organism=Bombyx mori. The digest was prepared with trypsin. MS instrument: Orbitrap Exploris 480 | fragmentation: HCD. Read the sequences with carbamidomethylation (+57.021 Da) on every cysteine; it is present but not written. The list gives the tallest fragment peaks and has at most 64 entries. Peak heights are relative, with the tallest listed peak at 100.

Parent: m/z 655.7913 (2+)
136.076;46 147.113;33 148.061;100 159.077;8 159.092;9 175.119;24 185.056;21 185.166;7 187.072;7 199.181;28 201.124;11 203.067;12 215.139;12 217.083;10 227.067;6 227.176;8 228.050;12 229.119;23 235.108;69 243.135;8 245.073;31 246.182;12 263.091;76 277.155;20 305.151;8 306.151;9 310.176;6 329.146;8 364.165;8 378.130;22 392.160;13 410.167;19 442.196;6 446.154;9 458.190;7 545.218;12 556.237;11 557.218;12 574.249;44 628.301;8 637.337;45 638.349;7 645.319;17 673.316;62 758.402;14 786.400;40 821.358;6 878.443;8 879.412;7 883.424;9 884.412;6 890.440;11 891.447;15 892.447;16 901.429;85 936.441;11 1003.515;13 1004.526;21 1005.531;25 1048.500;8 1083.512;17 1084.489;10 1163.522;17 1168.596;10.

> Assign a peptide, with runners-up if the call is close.
KSENDVIDFDE, probability 0.99

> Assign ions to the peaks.
y1 148.06
y2 263.09
NDV internal 329.15
DFD internal 378.13
b4-17 442.20
SEND internal 446.15
ENDV internal 458.19
b5-18 556.24
b5-17 557.22
b5 574.25
a6 645.32
b6 673.32
a7 758.40
b7 786.40
b8-18 883.42
b8-17 884.41
b8 901.43
b9 1048.50
b10 1163.52